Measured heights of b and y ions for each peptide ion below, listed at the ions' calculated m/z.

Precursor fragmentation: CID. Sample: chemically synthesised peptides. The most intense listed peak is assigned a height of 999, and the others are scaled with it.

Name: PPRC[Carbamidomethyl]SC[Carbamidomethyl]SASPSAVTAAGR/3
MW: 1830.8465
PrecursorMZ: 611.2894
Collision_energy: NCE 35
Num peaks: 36
232.140 20 y2
238.135 30 y5++
256.126 40 b4++
299.642 10 b5++
303.178 50 y3
351.214 50 b3
374.215 130 y4
379.657 50 b6++
415.230 500 y9++
423.173 70 b7++
458.692 400 b8++
475.262 500 y5
494.265 60 y11++
502.208 629 b9++
537.781 20 y12++
550.734 110 b10++
574.331 350 y6
594.250 170 b11++
598.277 70 b5
629.769 180 b12++
645.368 260 y7
661.312 20 y14++
679.303 240 b13++
729.827 120 b14++
732.400 270 y8
758.307 20 b6
765.345 30 b15++
800.864 10 b16++
819.378 50 y16++
829.453 999 y9
845.339 20 b7
867.904 160 y17++
916.485 400 y10
987.522 70 y11
1003.408 230 b9
1074.554 20 y12

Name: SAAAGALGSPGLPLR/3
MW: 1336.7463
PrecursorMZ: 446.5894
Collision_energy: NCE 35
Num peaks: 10
159.076 624 b2
230.114 375 b3
301.151 375 b4
326.711 125 y6++
385.256 250 y3
429.209 187 b6
519.309 125 y11++
554.827 125 y12++
555.361 187 y5
590.346 999 y13++

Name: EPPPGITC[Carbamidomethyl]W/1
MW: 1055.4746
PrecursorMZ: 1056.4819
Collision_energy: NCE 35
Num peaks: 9
365.128 80 y2
466.175 150 y3
579.260 10 y4
591.314 30 b6
692.361 10 b7
733.334 60 y6
830.387 999 y7
852.392 40 b8
927.439 30 y8

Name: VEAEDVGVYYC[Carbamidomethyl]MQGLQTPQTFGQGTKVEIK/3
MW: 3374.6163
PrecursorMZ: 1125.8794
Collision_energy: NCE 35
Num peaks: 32
544.225 40 b5
553.814 10 y10++
604.338 20 y11++
643.293 50 b6
700.315 50 b7
717.451 180 y6
767.417 140 y14++
774.472 30 y7
799.383 110 b8
831.446 60 y15++
887.989 30 y16++
902.531 20 y8
916.499 150 y17++
959.552 50 y9
962.447 60 b9
980.529 50 y18++
1046.049 30 y19++
1106.620 30 y10
1207.668 380 y11
1285.541 20 b11
1289.127 889 y22++
1338.662 170 y23++
1367.172 999 y24++
1432.779 30 y13
1474.220 150 y26++
1544.640 30 b13
1558.721 20 b28++
1574.260 120 y28++
1601.661 20 b14
1714.745 20 b15
1842.804 30 b16
1943.851 30 b17

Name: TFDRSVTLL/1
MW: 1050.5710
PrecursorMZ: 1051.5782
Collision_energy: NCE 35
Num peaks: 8
520.251 110 b4
607.283 40 b5
688.435 999 y6
706.352 50 b6
803.462 40 y7
807.400 60 b7
920.484 320 b8
950.531 30 y8

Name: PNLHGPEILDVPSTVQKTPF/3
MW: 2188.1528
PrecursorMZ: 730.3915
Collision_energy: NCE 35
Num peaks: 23
263.139 140 y2
364.187 10 y3
429.727 10 b8++
486.269 10 b9++
492.282 20 y4
502.774 180 y9++
543.783 110 b10++
552.308 20 y10++
593.317 180 b11++
620.340 30 y5
719.409 30 y6
785.417 40 b15++
820.456 10 y7
849.446 50 b16++
858.447 10 b8
907.488 20 y8
913.494 100 b17++
932.994 20 y17++
964.018 999 b18++
1004.541 130 y9
1012.544 10 b19++
1086.558 30 b10
1185.626 100 b11